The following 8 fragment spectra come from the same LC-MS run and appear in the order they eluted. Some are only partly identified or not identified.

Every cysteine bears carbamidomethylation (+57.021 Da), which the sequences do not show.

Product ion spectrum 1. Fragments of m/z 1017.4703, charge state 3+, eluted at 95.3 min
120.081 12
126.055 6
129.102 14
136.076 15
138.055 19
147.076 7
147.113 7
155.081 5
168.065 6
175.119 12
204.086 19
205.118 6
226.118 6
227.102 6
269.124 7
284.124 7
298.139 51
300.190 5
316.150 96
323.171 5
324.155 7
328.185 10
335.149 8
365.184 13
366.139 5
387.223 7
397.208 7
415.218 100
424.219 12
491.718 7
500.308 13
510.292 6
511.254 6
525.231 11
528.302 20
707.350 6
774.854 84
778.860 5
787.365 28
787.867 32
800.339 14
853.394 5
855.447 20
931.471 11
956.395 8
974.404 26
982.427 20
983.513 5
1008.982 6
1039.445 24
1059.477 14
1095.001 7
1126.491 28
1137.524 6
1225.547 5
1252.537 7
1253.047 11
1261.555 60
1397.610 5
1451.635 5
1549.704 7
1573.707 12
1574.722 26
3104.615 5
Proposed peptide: DSLVLPPTQSSSDSSPPEVSGPSSSQMSMK picked at isotope +1
Certainty: high, 90%
Elemental formula: C125H205N33O51S2 | Monoisotopic mass: 3048.3904 Da | Matched intensity: 60%
Assignments:
120.081 12 ?
126.055 6 ?
129.102 14 y1-H2O
136.076 15 ?
138.055 19 ?
147.076 7 ?
147.113 7 y1
155.081 5 GP internal
168.065 6 ?
175.119 12 ?
204.086 19 ?
205.118 6 ?
226.118 6 ?
227.102 6 PE internal
269.124 7 ?
284.124 7 ?
298.139 51 b3-H2O
300.190 5 SLV internal
316.150 96 b3
323.171 5 ?
324.155 7 PPE internal
328.185 10 ?
335.149 8 ?
365.184 13 y3
366.139 5 ?
387.223 7 a4
397.208 7 b4-H2O
415.218 100 b4
424.219 12 PPTQ internal
491.718 7 y9^2
500.308 13 a5
510.292 6 b5-H2O
511.254 6 PPTQS internal
525.231 11 ?
528.302 20 b5
707.350 6 ?
774.854 84 y15^2
778.860 5 ?
787.365 28 ?
787.867 32 ?
800.339 14 ?
853.394 5 ?
855.447 20 ?
931.471 11 ?
956.395 8 ?
974.404 26 ?
982.427 20 y9
983.513 5 ?
1008.982 6 ?
1039.445 24 y10
1059.477 14 ?
1095.001 7 ?
1126.491 28 y11
1137.524 6 ?
1225.547 5 y12
1252.537 7 y25-H2O^2
1253.047 11 y25-NH3^2
1261.555 60 y25^2
1397.610 5 ?
1451.635 5 y14
1549.704 7 ?
1573.707 12 ?
1574.722 26 ?
3104.615 5 ?

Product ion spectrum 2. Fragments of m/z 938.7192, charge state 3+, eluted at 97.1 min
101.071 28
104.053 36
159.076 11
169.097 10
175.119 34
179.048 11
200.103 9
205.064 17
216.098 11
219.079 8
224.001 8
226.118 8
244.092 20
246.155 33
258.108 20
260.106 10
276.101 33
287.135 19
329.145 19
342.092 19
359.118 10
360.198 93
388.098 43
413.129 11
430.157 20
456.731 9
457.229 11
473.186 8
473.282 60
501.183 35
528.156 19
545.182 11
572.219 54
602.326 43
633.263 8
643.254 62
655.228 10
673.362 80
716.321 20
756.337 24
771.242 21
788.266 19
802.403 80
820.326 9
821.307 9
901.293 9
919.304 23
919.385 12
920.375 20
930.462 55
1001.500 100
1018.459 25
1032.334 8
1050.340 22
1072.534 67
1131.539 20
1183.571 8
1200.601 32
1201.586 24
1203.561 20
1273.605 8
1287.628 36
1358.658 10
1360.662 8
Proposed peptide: QDDADQDMMMAGM[+15.9949]ASQAAQEAEINAR
Certainty: low, 60%
Close rivals: QDDADQDMMM[+15.9949]AGMASQAAQEAEINAR (low, 40%)
Species: Homo sapiens
Assignments (best match):
101.071 28 a1
104.053 36 Imm-M
159.076 11 AS internal
169.097 10 ?
175.119 34 y1
179.048 11 ?
200.103 9 QA internal
205.064 17 GM[+15.9949] internal
216.098 11 a2
219.079 8 M[+15.9949]A internal
224.001 8 ?
226.118 8 ?
244.092 20 b2
246.155 33 y2
258.108 20 QE internal
260.106 10 MAG internal
276.101 33 AGM[+15.9949] internal
287.135 19 ASQ internal
329.145 19 AQE internal
342.092 19 b3-NH3
359.118 10 b3
360.198 93 y3
388.098 43 ?
413.129 11 b4-NH3
430.157 20 b4
456.731 9 y8-H2O^2
457.229 11 ?
473.186 8 ?
473.282 60 y4
501.183 35 ?
528.156 19 b5-NH3
545.182 11 b5
572.219 54 ?
602.326 43 y5
633.263 8 ?
643.254 62 ?
655.228 10 b6-H2O
673.362 80 y6
716.321 20 ?
756.337 24 ?
771.242 21 b7-NH3
788.266 19 b7
802.403 80 y7
820.326 9 ?
821.307 9 ?
901.293 9 b8-H2O
919.304 23 b8
919.385 12 ?
920.375 20 ?
930.462 55 y8
1001.500 100 y9
1018.459 25 ?
1032.334 8 b9-H2O
1050.340 22 b9
1072.534 67 y10
1131.539 20 ?
1183.571 8 y11-NH3
1200.601 32 y11
1201.586 24 ?
1203.561 20 ?
1273.605 8 ?
1287.628 36 y12
1358.658 10 y13
1360.662 8 ?

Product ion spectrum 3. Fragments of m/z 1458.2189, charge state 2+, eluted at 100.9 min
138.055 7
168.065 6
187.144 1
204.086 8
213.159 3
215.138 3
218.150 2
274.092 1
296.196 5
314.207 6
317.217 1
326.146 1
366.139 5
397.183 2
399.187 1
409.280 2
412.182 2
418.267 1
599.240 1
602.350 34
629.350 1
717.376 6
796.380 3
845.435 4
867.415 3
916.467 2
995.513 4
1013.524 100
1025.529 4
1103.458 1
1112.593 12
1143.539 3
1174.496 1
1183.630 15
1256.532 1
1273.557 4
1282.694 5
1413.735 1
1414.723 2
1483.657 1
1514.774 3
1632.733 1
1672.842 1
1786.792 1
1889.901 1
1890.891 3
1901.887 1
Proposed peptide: IVTISDPNNAGCSATMVAVPAGADPSTVAK picked at isotope +1
Certainty: high, 90%
Elemental formula: C122H204N34O44S2 | Monoisotopic mass: 2913.4212 Da | Matched intensity: 83% | Species: Homo sapiens
Assignments:
138.055 7 ?
168.065 6 ?
187.144 1 TI-CO internal
204.086 8 ?
213.159 3 b2
215.138 3 TI internal
218.150 2 y2
274.092 1 ?
296.196 5 b3-H2O
314.207 6 b3
317.217 1 y3
326.146 1 PNN internal
366.139 5 ?
397.183 2 PNNA internal
399.187 1 ?
409.280 2 b4-H2O
412.182 2 PAGAD internal
418.267 1 y4
599.240 1 ?
602.350 34 y6
629.350 1 b6
717.376 6 y7
796.380 3 ?
845.435 4 y9
867.415 3 ?
916.467 2 y10
995.513 4 y11-H2O
1013.524 100 y11
1025.529 4 b10
1103.458 1 ?
1112.593 12 y12
1143.539 3 y24^2
1174.496 1 ?
1183.630 15 y13
1256.532 1 ?
1273.557 4 ?
1282.694 5 y14
1413.735 1 y15
1414.723 2 ?
1483.657 1 ?
1514.774 3 y16
1632.733 1 b16
1672.842 1 y18
1786.792 1 ?
1889.901 1 y20
1890.891 3 y20 iso1
1901.887 1 ?

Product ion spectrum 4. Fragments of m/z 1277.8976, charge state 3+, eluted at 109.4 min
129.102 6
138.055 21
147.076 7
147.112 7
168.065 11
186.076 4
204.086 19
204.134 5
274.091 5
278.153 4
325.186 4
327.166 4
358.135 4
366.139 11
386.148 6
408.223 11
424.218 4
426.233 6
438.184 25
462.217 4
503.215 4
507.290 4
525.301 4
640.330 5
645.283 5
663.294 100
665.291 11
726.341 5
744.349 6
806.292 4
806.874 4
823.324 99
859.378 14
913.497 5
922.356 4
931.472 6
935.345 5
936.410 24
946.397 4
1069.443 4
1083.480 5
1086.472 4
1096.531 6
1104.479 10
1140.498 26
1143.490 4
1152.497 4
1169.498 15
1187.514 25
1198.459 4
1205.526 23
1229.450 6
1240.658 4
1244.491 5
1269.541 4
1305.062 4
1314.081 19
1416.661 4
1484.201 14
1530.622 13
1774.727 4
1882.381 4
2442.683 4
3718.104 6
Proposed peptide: VGSQGSDLDSSATPINTVDVNN[+0.9840]ESSSEGFICPQCMK
Certainty: low, 40%
Close rivals: VGSQGSDLDSSATPINTVDVNNESSSEGFICPQCMK picked at isotope +1 (very low, 20%); VGSQGSDLDSSATPIN[+0.9840]TVDVNNESSSEGFICPQCMK (very low, 15%); VGSQGSDLDSSATPINTVDVN[+0.9840]NESSSEGFICPQCMK (very low, 15%)
Species: Homo sapiens
Assignments (best match):
129.102 6 a2
138.055 21 ?
147.076 7 ?
147.112 7 y1
168.065 11 ?
186.076 4 ?
204.086 19 ?
204.134 5 ?
274.091 5 ?
278.153 4 y2
325.186 4 PIN internal
327.166 4 ?
358.135 4 ?
366.139 11 ?
386.148 6 CPQ internal
408.223 11 ?
424.218 4 ?
426.233 6 TPIN internal
438.184 25 y3
462.217 4 ?
503.215 4 ?
507.290 4 ?
525.301 4 PINTV internal
640.330 5 PINTVD internal
645.283 5 ?
663.294 100 y5
665.291 11 ?
726.341 5 b8-H2O
744.349 6 b8
806.292 4 y6-NH3
806.874 4 ?
823.324 99 y6
859.378 14 b9
913.497 5 ?
922.356 4 ?
931.472 6 ?
935.345 5 ?
936.410 24 y7
946.397 4 ?
1069.443 4 ?
1083.480 5 y8
1086.472 4 b12-H2O
1096.531 6 ?
1104.479 10 b12
1140.498 26 y9
1143.490 4 ?
1152.497 4 ?
1169.498 15 ?
1187.514 25 b13-H2O
1198.459 4 ?
1205.526 23 b13
1229.450 6 ?
1240.658 4 ?
1244.491 5 ?
1269.541 4 y10
1305.062 4 y23-H2O^2
1314.081 19 y23^2
1416.661 4 ?
1484.201 14 ?
1530.622 13 ?
1774.727 4 ?
1882.381 4 ?
2442.683 4 ?
3718.104 6 ?

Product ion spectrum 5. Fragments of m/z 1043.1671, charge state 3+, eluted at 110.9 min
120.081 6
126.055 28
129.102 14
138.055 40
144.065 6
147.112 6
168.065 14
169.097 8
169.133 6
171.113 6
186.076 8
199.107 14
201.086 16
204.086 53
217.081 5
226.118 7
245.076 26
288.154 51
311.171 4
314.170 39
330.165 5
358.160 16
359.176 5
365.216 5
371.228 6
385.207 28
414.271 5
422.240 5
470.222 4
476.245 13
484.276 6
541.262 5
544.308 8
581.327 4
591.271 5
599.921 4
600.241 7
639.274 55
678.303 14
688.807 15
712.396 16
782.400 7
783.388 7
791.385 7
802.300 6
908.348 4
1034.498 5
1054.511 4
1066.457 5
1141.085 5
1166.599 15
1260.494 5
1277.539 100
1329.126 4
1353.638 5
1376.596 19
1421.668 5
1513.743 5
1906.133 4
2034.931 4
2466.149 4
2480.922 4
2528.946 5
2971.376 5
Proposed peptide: AELAPVNTEGALLDNGSVVPNCDISN[+0.9840]GGSQK
Certainty: high, 90%
Elemental formula: C129H211N37O51S | Monoisotopic mass: 3126.4775 Da | Precursor mass error: +0.6 ppm | Matched intensity: 45% | Species: Homo sapiens
Assignments:
120.081 6 ?
126.055 28 ?
129.102 14 y1-H2O
138.055 40 ?
144.065 6 ?
147.112 6 y1
168.065 14 ?
169.097 8 AP internal
169.133 6 ?
171.113 6 ?
186.076 8 ?
199.107 14 ?
201.086 16 b2
204.086 53 ?
217.081 5 ?
226.118 7 ?
245.076 26 ?
288.154 51 ?
311.171 4 PVN internal
314.170 39 b3
330.165 5 ?
358.160 16 ?
359.176 5 ?
365.216 5 ?
371.228 6 ?
385.207 28 b4
414.271 5 ?
422.240 5 ?
470.222 4 ?
476.245 13 y5
484.276 6 ?
541.262 5 PVNTE internal
544.308 8 ?
581.327 4 b6
591.271 5 y6
599.921 4 ?
600.241 7 PNCDI internal
639.274 55 y12^2
678.303 14 y7
688.807 15 y13^2
712.396 16 ?
782.400 7 ?
783.388 7 ?
791.385 7 y8
802.300 6 ?
908.348 4 ?
1034.498 5 ?
1054.511 4 ?
1066.457 5 ?
1141.085 5 ?
1166.599 15 b12
1260.494 5 ?
1277.539 100 y12
1329.126 4 ?
1353.638 5 ?
1376.596 19 y13
1421.668 5 ?
1513.743 5 ?
1906.133 4 ?
2034.931 4 ?
2466.149 4 ?
2480.922 4 ?
2528.946 5 ?
2971.376 5 ?

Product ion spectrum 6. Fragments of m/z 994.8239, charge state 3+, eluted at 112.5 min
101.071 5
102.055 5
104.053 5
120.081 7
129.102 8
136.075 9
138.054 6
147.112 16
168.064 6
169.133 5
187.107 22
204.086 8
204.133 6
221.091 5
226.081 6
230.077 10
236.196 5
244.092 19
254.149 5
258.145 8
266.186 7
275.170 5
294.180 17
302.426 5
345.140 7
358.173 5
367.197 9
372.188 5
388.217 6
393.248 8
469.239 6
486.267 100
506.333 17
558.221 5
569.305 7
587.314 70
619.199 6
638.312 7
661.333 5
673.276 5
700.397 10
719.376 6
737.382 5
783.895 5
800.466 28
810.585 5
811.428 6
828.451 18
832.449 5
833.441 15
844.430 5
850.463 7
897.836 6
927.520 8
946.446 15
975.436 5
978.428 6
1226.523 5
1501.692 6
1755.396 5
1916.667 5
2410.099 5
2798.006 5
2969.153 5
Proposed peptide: ENTPPVVISADQMVNEDSQVQITPNQK picked at isotope +1
Certainty: high, 90%
Elemental formula: C125H205N35O47S | Monoisotopic mass: 2980.4448 Da | Matched intensity: 61% | Species: Homo sapiens
Assignments:
101.071 5 Imm-Q
102.055 5 a1
104.053 5 Imm-M
120.081 7 ?
129.102 8 y1-H2O
136.075 9 ?
138.054 6 ?
147.112 16 y1
168.064 6 ?
169.133 5 ?
187.107 22 ?
204.086 8 ?
204.133 6 ?
221.091 5 ?
226.081 6 b2-H2O
230.077 10 ?
236.196 5 ?
244.092 19 b2
254.149 5 ?
258.145 8 y2-NH3
266.186 7 ?
275.170 5 y2
294.180 17 PPV internal
302.426 5 ?
345.140 7 b3
358.173 5 ?
367.197 9 ?
372.188 5 y3-NH3
388.217 6 ?
393.248 8 PPVV internal
469.239 6 y4-NH3
486.267 100 y4
506.333 17 PPVVI internal
558.221 5 ?
569.305 7 y5-H2O
587.314 70 y5
619.199 6 ?
638.312 7 b6
661.333 5 ?
673.276 5 ?
700.397 10 y6
719.376 6 b7-H2O
737.382 5 b7
783.895 5 ?
800.466 28 ?
810.585 5 ?
811.428 6 y7-NH3
828.451 18 y7
832.449 5 b8-H2O
833.441 15 b8-NH3
844.430 5 ?
850.463 7 b8
897.836 6 ?
927.520 8 y8
946.446 15 ?
975.436 5 ?
978.428 6 ?
1226.523 5 ?
1501.692 6 ?
1755.396 5 ?
1916.667 5 ?
2410.099 5 ?
2798.006 5 ?
2969.153 5 ?

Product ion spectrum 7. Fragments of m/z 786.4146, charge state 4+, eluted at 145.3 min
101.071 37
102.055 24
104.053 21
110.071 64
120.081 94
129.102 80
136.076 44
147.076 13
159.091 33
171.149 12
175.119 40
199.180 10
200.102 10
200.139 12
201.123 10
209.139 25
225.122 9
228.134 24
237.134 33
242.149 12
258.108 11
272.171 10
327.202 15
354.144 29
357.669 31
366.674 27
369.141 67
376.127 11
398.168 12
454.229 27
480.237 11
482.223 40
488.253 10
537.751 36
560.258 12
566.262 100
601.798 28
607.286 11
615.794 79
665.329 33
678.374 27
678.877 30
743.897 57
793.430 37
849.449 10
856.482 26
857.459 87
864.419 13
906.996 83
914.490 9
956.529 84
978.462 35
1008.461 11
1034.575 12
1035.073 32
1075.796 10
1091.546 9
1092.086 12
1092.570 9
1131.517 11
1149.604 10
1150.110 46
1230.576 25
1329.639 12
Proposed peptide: HVDAHATLNDGVVVQVMGLLSNNNQALRR picked at isotope +1
Certainty: high, 90%
Elemental formula: C132H221N45O42S | Monoisotopic mass: 3140.6261 Da | Matched intensity: 59% | Species: Homo sapiens
Assignments:
101.071 37 Imm-Q
102.055 24 ?
104.053 21 Imm-M
110.071 64 Imm-H
120.081 94 ?
129.102 80 ?
136.076 44 ?
147.076 13 ?
159.091 33 ?
171.149 12 ?
175.119 40 y1
199.180 10 ?
200.102 10 QA internal
200.139 12 LN-CO internal
201.123 10 LS internal
209.139 25 a2
225.122 9 ?
228.134 24 LN internal
237.134 33 b2
242.149 12 ?
258.108 11 ?
272.171 10 ?
327.202 15 VVQ internal
354.144 29 ?
357.669 31 b7-H2O^2
366.674 27 b7^2
369.141 67 ?
376.127 11 ?
398.168 12 ?
454.229 27 ?
480.237 11 b9^2
482.223 40 ?
488.253 10 ?
537.751 36 b10^2
560.258 12 b5
566.262 100 b11^2
601.798 28 ?
607.286 11 b12-NH3^2
615.794 79 b12^2
665.329 33 b13^2
678.374 27 y12^2
678.877 30 y12^2 iso1
743.897 57 y13^2
793.430 37 y14^2
849.449 10 ?
856.482 26 ?
857.459 87 y15^2
864.419 13 ?
906.996 83 y16^2
914.490 9 ?
956.529 84 y17^2
978.462 35 ?
1008.461 11 ?
1034.575 12 y19^2
1035.073 32 y19^2 iso1
1075.796 10 ?
1091.546 9 ?
1092.086 12 y20^2
1092.570 9 ?
1131.517 11 b11
1149.604 10 ?
1150.110 46 ?
1230.576 25 b12
1329.639 12 ?

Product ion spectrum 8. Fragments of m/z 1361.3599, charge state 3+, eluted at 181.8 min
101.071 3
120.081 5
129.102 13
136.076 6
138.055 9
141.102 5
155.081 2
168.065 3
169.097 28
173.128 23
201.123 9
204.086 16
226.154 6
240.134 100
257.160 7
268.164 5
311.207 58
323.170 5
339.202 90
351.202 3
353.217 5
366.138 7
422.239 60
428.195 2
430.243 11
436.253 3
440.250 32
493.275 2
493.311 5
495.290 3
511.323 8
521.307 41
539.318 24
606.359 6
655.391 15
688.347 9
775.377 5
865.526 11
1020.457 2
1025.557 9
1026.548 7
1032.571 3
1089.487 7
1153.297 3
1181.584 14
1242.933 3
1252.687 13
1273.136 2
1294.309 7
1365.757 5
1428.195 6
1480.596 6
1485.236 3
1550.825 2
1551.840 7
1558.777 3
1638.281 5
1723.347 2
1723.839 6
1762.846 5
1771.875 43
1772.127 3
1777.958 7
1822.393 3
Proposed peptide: TVPAAVPGICFLSGGMSEEDATLNLNAINLCPLPKPWK picked at isotope +1
Certainty: high, 90%
Elemental formula: C182H290N46O54S3 | Monoisotopic mass: 4080.0523 Da | Matched intensity: 75% | Species: Homo sapiens
Assignments:
101.071 3 ?
120.081 5 Imm-F
129.102 13 y1-H2O
136.076 6 ?
138.055 9 ?
141.102 5 PA-CO internal
155.081 2 PG internal
168.065 3 ?
169.097 28 PA internal
173.128 23 a2
201.123 9 b2
204.086 16 ?
226.154 6 PK internal
240.134 100 PAA internal
257.160 7 ?
268.164 5 VPA internal
311.207 58 ?
323.170 5 ?
339.202 90 VPAA internal
351.202 3 b4-H2O
353.217 5 ?
366.138 7 ?
422.239 60 b5-H2O
428.195 2 PGIC internal
430.243 11 y3
436.253 3 PAAVP internal
440.250 32 b5
493.275 2 PAAVPG internal
493.311 5 ?
495.290 3 ?
511.323 8 a6
521.307 41 b6-H2O
539.318 24 b6
606.359 6 ?
655.391 15 y5
688.347 9 PGICFL internal
775.377 5 ?
865.526 11 y7
1020.457 2 ?
1025.557 9 y8
1026.548 7 ?
1032.571 3 ?
1089.487 7 ?
1153.297 3 ?
1181.584 14 ?
1242.933 3 ?
1252.687 13 y10
1273.136 2 ?
1294.309 7 y36^3
1365.757 5 y11
1428.195 6 y26^2
1480.596 6 ?
1485.236 3 ?
1550.825 2 ?
1551.840 7 ?
1558.777 3 b16
1638.281 5 y29^2
1723.347 2 y31^2
1723.839 6 y31^2 iso1
1762.846 5 ?
1771.875 43 y32^2
1772.127 3 ?
1777.958 7 y15
1822.393 3 ?

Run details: Sample: Homo sapiens. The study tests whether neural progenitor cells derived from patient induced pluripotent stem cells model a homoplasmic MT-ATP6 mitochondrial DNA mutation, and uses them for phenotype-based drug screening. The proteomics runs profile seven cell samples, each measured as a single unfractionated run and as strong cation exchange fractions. Recorded for this sample: method: strong cation exchange fractionation; extract: strong cation exchange peptide fraction; fraction: SCX fraction 2. Cleaved with trypsin. Peptide fragmentation: HCD.